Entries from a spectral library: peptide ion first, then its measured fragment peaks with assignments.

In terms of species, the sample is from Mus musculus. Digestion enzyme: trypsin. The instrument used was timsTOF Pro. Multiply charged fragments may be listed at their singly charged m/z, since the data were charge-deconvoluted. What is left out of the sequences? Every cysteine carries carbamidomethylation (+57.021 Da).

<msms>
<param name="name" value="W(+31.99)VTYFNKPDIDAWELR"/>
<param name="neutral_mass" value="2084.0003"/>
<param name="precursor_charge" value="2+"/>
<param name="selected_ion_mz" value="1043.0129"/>
<mzs>288.198 295.098 298.138 360.230 384.115 388.166 403.162 419.194 420.196 439.157 442.198 472.188 499.298 504.167 519.226 582.248 592.343 612.323 647.796 666.293 674.363 680.351 712.314 785.329 786.421 799.378 804.393 829.411 855.393 861.780 875.939 885.449 885.929 902.479 903.470 908.397 918.983 925.975 961.955 983.891 1001.885 1012.456 1017.503 1034.998 1044.839 1045.471 1046.039 1069.882 1111.528 1114.553 1142.754 1201.227 1358.694 1383.660 1469.819 1501.968 1767.881 1866.947 2067.021 2084.021</mzs>
<intensities>157 139 131 107 121 103 139 251 256 132 111 120 366 107 111 252 161 138 200 202 429 168 108 113 127 125 104 125 143 150 114 224 129 244 115 132 169 128 147 168 120 175 121 210 117 246 280 224 134 600 149 121 195 110 113 119 238 1706 638 9999</intensities>
<label>"y2" "" "" "" "" "" "" "b3" "" "" "" "" "" "" "" "b4" "" "" "" "" "y5" "" "" "" "" "" "" "" "" "" "y14-NH3(2+)" "y7-NH3" "" "y7" "" "" "" "" "" "" "" "" "y8" "" "" "" "" "" "" "y9" "" "" "" "" "" "" "y14" "y15" "" ""</label>
</msms>
Reliability: strong, 90%